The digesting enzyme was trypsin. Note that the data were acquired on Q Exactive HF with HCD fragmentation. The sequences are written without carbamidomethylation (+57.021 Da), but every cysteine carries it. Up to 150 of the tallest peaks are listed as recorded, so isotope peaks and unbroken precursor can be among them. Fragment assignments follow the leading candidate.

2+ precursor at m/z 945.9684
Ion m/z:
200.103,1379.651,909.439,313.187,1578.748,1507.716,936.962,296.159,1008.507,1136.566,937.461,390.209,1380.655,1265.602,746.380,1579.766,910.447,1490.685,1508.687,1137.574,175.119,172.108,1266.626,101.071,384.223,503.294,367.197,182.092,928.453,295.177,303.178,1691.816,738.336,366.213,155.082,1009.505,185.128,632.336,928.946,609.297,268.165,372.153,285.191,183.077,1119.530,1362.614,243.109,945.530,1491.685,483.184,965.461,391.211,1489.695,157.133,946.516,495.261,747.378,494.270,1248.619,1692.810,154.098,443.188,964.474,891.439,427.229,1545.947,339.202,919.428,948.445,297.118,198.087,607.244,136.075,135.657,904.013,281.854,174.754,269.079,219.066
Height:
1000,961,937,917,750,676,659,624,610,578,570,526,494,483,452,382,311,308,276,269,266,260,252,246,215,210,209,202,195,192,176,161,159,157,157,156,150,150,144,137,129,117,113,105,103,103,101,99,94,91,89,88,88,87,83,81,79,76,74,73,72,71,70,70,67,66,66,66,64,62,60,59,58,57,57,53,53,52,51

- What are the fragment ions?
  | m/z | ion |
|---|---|
| 101.071 | a1 |
| 136.075 | immonium Y |
| 157.133 | internal AL-CO |
| 172.108 | a2 |
| 175.119 | y1 |
| 182.092 | b2-H2O |
| 183.077 | b2-NH3 |
| 185.128 | internal AL |
| 200.103 | b2 |
| 243.109 | internal QN |
| 285.191 | a3 |
| 295.177 | b3-H2O |
| 296.159 | b3-NH3 |
| 303.178 | y2 |
| 313.187 | b3 |
| 366.213 | b4-H2O |
| 367.197 | b4-NH3 |
| 372.153 | internal QNE |
| 384.223 | b4 |
| 390.209 | y3 |
| 391.211 | y3 13C |
| 427.229 | internal LAQN |
| 443.188 | internal AQNE |
| 494.270 | b5-H2O |
| 495.261 | b5-NH3 |
| 503.294 | y4 |
| 609.297 | b6-NH3 |
| 632.336 | y5 |
| 738.336 | b7-NH3 |
| 746.380 | y6 |
| 747.378 | y6 13C |
| 891.439 | y7-H2O |
| 909.439 | y7 |
| 910.447 | y7 13C |
| 936.962 | prec-H2O(2+) |
| 937.461 | prec-H2O(2+) 13C |
| 964.474 | b9-H2O |
| 965.461 | b9-NH3 |
| 1008.507 | y8 |
| 1009.505 | y8 13C |
| 1136.566 | y9 |
| 1137.574 | y9 13C |
| 1265.602 | y10 |
| 1362.614 | y11-NH3 |
| 1379.651 | y11 |
| 1380.655 | y11 13C |
| 1489.695 | y12-H2O |
| 1490.685 | y12-NH3 |
| 1491.685 | y12-NH3 13C |
| 1507.716 | y12 |
| 1578.748 | y13 |

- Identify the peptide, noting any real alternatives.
  - QALAQNEQVYNELSQR (99%)

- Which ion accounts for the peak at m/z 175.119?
  m/z 175.119 is y1: the last residue (R), charge 1+.

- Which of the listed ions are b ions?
  b2, b3 and b4.

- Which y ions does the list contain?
  y1, y2, y3, y4, y5, y6, y7, y8, y9, y10, y11, y12 and y13.

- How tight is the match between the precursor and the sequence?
  The calculated value is m/z 945.9689, and the resulting error is -0.5 ppm.